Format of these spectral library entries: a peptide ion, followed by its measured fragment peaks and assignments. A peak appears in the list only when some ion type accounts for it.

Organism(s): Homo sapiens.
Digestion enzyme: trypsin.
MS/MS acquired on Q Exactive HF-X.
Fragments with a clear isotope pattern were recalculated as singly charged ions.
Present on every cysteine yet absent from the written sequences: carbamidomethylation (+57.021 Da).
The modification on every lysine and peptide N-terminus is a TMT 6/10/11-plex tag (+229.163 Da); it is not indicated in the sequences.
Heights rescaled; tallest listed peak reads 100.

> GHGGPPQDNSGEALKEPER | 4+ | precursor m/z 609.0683
110.071, int 2 immonium H
175.119, int 9 y1
195.113, int 1 internal-PP
212.629, int 6 b2^2+
226.118, int 3 internal-PQ
230.170, int 7 intact tag
241.139, int 10 b3^2+
287.191, int 2 b1
309.155, int 2 internal-GGPP
323.171, int 2 internal-PPQ
341.145, int 2 internal-PQD
384.188, int 2 y3-17
396.255, int 3 a2
401.214, int 10 y3
424.250, int 6 b2
438.198, int 2 internal-PPQD
481.272, int 8 b3
503.257, int 2 y17^4+
510.298, int 9 a4
530.258, int 2 y4
538.293, int 100 b4
607.351, int 7 a5
635.346, int 11 b5
832.462, int 2 a7
860.456, int 3 b7
887.514, int 3 y5
975.484, int 5 b8
1000.599, int 3 y6
1071.635, int 8 y7
1089.528, int 1 b9
1257.699, int 9 y9
1344.731, int 11 y10
1441.749, int 3 y11-17
1458.774, int 18 y11
1556.778, int 3 y12-17
1573.801, int 19 y12
1684.835, int 12 y13-17
1701.860, int 10 y13
1781.889, int 11 y14-17
1798.912, int 37 y14
1878.945, int 2 y15-17
1895.965, int 9 y15
Conf.: 99%

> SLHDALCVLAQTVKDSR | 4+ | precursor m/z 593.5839
110.071, int 28 immonium H
133.043, int 6 immonium C(cam)
175.119, int 6 y1
230.170, int 19 intact tag
232.111, int 7 internal-CV-28
260.106, int 5 internal-CV
262.151, int 40 y2
274.122, int 3 internal-LC
317.202, int 4 b1
402.291, int 3 a2
430.286, int 20 b2
539.350, int 8 a3
567.345, int 22 b3
682.372, int 100 b4
725.415, int 6 a5
753.409, int 53 b5
838.498, int 4 a6
866.492, int 12 b6
934.555, int 4 y6
998.527, int 4 a7
1026.524, int 8 b7
1062.612, int 6 y7
1133.645, int 17 y8
1246.731, int 28 y9
1328.768, int 26 y10-17
1345.801, int 18 y10
1505.827, int 27 y11
1618.915, int 7 y12
Conf.: 99%

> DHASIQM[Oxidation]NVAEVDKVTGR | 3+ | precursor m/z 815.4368
112.087, int 9 immonium R-17
158.092, int 7 y1-17
175.119, int 38 y1
230.170, int 100 intact tag
311.661, int 9 b4-18^2+
317.202, int 47 a1
345.196, int 35 b1
414.245, int 38 y4-18
454.262, int 8 a2
553.293, int 15 b3
640.326, int 32 b4
753.411, int 22 b5
789.514, int 93 y5
881.467, int 50 b6
904.539, int 9 y6
1003.606, int 11 y7
1028.502, int 10 b7
1203.691, int 27 y9
1899.045, int 15 y16-64
2444.296, int 70 precursor
Conf.: 99%

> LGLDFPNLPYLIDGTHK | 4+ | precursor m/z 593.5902
110.071, int 49 immonium H
120.081, int 48 immonium F
136.076, int 31 immonium Y
230.170, int 87 intact tag
343.254, int 27 b1
374.207, int 20 internal-LPY
376.276, int 71 y1
513.335, int 30 y2
628.387, int 100 b4
671.404, int 30 y4
775.455, int 41 b5
786.431, int 39 y5
899.515, int 19 y6
986.552, int 21 b7
1012.598, int 23 y7
1175.664, int 11 y8
1272.715, int 22 y9
Conf.: 98%

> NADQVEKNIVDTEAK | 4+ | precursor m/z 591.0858
101.071, int 16 immonium Q
102.055, int 17 immonium E
230.170, int 85 intact tag
298.140, int 12 internal-VDT-18
316.150, int 14 internal-VDT
376.276, int 85 y1
415.251, int 8 b2
447.313, int 73 y2
530.278, int 38 b3
576.358, int 13 y3
601.349, int 12 internal-EKN
658.336, int 56 b4
677.407, int 15 y4
774.419, int 9 y5-18
792.432, int 31 y5
834.457, int 20 b11-17^2+
1243.708, int 44 b7
1329.754, int 14 a8
1340.730, int 9 b8-17
1357.748, int 100 b8
1442.841, int 19 a9
1470.834, int 34 b9
1684.926, int 18 b11
Conf.: 99%

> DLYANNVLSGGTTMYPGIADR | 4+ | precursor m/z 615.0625
104.053, int 10 immonium M
136.076, int 67 immonium Y
175.119, int 39 y1
230.170, int 54 intact tag
345.197, int 7 b1
431.228, int 6 internal-YPGI
454.230, int 10 internal-PGIAD
458.281, int 17 b2
531.289, int 30 y5
621.345, int 30 b3
628.341, int 100 y6
692.382, int 31 b4
791.405, int 7 y7
806.425, int 31 b5
903.442, int 12 b6-17
920.468, int 33 b6
1019.534, int 19 b7
Conf.: 99%